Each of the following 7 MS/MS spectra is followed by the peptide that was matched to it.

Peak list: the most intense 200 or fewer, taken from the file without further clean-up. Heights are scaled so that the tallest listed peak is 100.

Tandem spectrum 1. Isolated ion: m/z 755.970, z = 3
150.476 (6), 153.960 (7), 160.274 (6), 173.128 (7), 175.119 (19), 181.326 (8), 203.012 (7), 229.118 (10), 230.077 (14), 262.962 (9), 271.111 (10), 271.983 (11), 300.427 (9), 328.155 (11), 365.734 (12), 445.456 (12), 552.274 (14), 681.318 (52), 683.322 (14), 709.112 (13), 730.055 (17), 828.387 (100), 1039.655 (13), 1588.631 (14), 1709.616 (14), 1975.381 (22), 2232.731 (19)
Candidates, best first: {"DNFEDETEDDDLFETEFR": "90%"}
Modifications: none; Protein match: 5'-3' exoribonuclease 1 (Xrn1, P97789); Order not shown by the fragments: D1-N2, F3-L12, T15-F17
Identified fragments:
175.119  y1+
229.118  int DL
230.077  b2+
552.274  y4+
681.318  y5+
828.387  y6+

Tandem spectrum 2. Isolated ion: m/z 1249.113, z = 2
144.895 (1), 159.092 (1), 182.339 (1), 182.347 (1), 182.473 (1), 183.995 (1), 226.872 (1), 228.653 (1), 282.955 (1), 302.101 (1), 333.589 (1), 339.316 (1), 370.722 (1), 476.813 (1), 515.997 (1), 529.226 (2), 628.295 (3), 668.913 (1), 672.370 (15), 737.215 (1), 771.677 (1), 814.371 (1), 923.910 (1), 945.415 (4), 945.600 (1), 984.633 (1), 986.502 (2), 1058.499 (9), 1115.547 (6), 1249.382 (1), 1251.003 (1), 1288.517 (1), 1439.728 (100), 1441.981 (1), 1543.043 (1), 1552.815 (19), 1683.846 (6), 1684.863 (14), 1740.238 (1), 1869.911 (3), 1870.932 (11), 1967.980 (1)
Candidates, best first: {"LGDQDVWMLPQVEWQPGETLR": "90%"}
Modifications: none; Protein match: Large ribosomal subunit protein mL46 (Mrpl46, Q9EQI8); Order not shown by the fragments: L1-D5, P10-V12, W14-Q15, P16-R21
Identified fragments:
159.092  W immonium
529.226  b5+
628.295  b6+
672.370  y6+
814.371  b7+
945.415  b8+
986.502  y8+
1058.499  b9+
1115.547  y9+
1439.728  y12+
1552.815  y13+
1683.846  y14+

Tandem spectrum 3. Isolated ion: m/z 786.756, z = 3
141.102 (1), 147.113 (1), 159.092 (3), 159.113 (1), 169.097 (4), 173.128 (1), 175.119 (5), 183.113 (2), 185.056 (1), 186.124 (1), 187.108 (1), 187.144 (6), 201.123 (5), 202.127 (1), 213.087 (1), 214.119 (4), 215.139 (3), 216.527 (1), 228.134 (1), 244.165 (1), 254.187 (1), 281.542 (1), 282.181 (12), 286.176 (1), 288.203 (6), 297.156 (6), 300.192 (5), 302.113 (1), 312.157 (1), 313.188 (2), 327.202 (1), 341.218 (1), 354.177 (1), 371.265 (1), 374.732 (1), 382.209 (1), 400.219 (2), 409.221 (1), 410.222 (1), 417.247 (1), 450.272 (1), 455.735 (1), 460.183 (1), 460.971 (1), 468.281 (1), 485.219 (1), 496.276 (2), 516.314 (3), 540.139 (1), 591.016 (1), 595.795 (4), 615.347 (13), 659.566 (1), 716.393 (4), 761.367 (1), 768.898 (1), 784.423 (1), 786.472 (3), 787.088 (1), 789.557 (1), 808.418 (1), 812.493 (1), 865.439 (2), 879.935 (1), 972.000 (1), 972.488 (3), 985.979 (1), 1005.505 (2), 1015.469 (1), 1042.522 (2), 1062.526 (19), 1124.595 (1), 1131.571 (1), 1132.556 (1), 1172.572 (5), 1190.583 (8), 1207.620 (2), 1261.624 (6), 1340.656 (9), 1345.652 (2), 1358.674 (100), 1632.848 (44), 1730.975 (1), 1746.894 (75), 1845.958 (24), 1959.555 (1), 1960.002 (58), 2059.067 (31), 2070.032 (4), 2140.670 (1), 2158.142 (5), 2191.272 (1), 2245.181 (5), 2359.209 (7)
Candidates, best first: {"ISVVNVNPTNIRPHSDTPEIR": "99%"}
Modifications: none; Protein match: Traf2 and NCK-interacting protein kinase (Tnik, P83510); Order not shown by the fragments: P8-I11, R12-D16, T17-P18
Identified fragments:
159.113  int SV-CO
169.097  int SV-H2O
173.128  a2+
175.119  y1+
183.113  b2-H2O+
186.124  int VN-CO
187.108  int SV
201.123  b2+
202.127  b2+ isotope
214.119  int VN
228.134  int NI
282.181  b3-H2O+
286.176  int SVV
288.203  y2+
300.192  b3+
313.188  int VVN
400.219  y3-NH3+
417.247  y3+
496.276  b5-NH3+
595.795  y10-NH3++
615.347  y5+
808.418  y14-NH3++
865.439  y15-NH3++
972.000  y17-NH3++
1190.583  y10-NH3+
1207.620  y10+
1632.848  y14+
1746.894  y15+
1845.958  y16+
1960.002  y17+
2059.067  y18+
2158.142  y19+
2245.181  y20+

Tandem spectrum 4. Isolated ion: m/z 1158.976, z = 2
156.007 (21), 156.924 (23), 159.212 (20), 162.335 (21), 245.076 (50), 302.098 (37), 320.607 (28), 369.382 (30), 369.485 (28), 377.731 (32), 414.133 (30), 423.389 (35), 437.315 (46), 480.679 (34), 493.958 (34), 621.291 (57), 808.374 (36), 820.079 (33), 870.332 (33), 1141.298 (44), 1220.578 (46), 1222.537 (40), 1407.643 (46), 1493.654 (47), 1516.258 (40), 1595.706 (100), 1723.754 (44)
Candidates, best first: {"ADDEYETSGEGQDIWDMLDK": "90%"}
Modifications: none; Protein match: Tyrosyl-DNA phosphodiesterase 1 (Tdp1, Q8BJ37); Order not shown by the fragments: A1-D3, E4-Y5, E6-T7, S8-W15, D16-K20
Identified fragments:
302.098  b3+
621.291  y5+
1493.654  y13+
1723.754  y15+

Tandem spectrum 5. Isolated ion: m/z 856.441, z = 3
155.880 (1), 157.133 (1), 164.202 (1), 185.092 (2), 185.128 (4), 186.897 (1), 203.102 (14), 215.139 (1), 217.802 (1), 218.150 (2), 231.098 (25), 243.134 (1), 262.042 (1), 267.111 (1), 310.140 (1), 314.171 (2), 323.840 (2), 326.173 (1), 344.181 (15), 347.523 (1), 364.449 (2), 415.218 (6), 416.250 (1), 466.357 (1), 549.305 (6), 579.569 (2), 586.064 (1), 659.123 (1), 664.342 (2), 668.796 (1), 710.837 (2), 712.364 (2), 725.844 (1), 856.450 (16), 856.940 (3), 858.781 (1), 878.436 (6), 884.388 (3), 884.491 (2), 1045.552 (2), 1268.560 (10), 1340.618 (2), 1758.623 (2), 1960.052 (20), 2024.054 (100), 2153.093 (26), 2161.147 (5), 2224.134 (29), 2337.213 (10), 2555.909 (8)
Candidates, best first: {"TELAEPIAIRPTSETVM(ox)YPAYAK": "90%"}
Modifications: oxidation on M17; Protein match: Bifunctional glutamate/proline--tRNA ligase (Eprs1, Q8CGC7); Order not shown by the fragments: T1-E2, P6-M17, P19-Y21, A22-K23
Identified fragments:
157.133  int LA-CO
185.128  int LA
203.102  a2+
215.139  int EL-CO
218.150  y2+
231.098  b2+
243.134  int EL
314.171  int ELA
326.173  b3-H2O+
344.181  b3+
415.218  b4+
549.305  y5+
712.364  y6+
1960.052  y18-CH4SO+
2024.054  y18+
2153.093  y19+
2224.134  y20+
2337.213  y21+

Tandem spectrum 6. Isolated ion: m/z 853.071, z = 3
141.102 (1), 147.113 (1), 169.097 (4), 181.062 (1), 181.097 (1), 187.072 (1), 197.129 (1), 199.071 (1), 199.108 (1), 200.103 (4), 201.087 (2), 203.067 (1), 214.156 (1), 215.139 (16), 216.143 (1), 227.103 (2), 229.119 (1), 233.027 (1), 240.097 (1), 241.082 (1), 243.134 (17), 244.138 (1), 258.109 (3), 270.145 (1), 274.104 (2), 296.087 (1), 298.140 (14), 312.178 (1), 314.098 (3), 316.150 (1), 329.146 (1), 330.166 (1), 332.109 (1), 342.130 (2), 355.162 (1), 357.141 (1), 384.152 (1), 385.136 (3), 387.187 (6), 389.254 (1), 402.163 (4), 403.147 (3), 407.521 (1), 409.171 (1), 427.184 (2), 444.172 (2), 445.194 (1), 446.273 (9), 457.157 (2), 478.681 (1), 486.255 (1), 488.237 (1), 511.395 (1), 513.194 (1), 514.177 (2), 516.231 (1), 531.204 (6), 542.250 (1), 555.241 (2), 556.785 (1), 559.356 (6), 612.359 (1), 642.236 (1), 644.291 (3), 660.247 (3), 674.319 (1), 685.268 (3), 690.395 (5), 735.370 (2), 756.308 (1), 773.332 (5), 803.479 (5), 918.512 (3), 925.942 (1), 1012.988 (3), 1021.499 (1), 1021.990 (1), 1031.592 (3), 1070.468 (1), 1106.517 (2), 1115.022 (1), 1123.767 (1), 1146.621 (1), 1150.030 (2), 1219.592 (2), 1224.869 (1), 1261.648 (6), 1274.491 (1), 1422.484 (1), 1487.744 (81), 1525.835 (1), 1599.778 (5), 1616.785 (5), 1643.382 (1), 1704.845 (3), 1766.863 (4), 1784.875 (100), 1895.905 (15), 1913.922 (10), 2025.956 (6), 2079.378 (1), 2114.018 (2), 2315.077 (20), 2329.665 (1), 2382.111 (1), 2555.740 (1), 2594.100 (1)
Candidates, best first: {"IESDAQEPAEPEDDLDIMLGNKK": "99%"}
Modifications: none; Protein match: Eukaryotic translation initiation factor 2 subunit 2 (Eif2s2, Q99L45); Order not shown by the fragments: I1-E2, P8-A9, P11-E12, N21-K22
Identified fragments:
141.102  int PA-CO
147.113  y1+
169.097  int PA
187.072  int DA
199.108  int EP-CO
200.103  int AQ
201.087  int AE
203.067  int SD
215.139  a2+
216.143  a2+ isotope
227.103  int EP
229.119  int DL
240.097  int QE-H2O
243.134  b2+
244.138  b2+ isotope
258.109  int QE
274.104  int SDA
298.140  int EPA
314.098  int ESD-H2O
329.146  int AQE
330.166  b3+
332.109  int ESD
342.130  int PED
355.162  int QEP
389.254  y3+
402.163  int SDAQ
403.147  int ESDA
427.184  b4-H2O+
444.172  int DAQE
445.194  b4+
446.273  y4+
457.157  int PEDD
488.237  a5+
516.231  b5+
559.356  y5+
644.291  b6+
685.268  int PEDDLD
690.395  y6+
735.370  y13-H2O++
756.308  b7-NH3+
773.332  b7+
803.479  y7+
918.512  y8+
1012.988  y18-NH3++
1021.499  y18++
1031.592  y9+
1070.468  b10+
1146.621  y10+
1261.648  y11+
1487.744  y13+
1616.785  y14+
1766.863  y16-H2O+
1784.875  y16+
1895.905  y17-H2O+
1913.922  y17+
2315.077  y21+

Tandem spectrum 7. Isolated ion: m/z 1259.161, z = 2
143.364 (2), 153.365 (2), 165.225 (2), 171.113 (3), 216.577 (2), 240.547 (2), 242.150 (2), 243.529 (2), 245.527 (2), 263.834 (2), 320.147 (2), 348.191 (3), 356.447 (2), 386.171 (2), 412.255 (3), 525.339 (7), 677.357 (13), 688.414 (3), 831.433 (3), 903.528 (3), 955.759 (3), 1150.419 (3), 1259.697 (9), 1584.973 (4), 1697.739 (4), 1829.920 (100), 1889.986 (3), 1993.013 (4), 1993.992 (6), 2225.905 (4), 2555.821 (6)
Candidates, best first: {"AVLQLYPENSEQLELITTQATR": "90%"}
Modifications: none; Protein match: 18S rRNA (guanine-N(7))-methyltransferase (Bud23, Q9CY21); Order not shown by the fragments: A1-V2, L3-Q4, P7-E14, T17-R22
Identified fragments:
171.113  b2+
242.150  int LQ
412.255  b4+
525.339  b5+
677.357  y6+
903.528  y8+
1829.920  y16+

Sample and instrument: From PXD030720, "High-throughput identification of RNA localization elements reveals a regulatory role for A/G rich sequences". The sample was obtained from Mus musculus. Digestion: trypsin. Instrument for these spectra: Q Exactive HF. Fragment peaks have been charge-reduced to 1+ wherever their charge could be determined.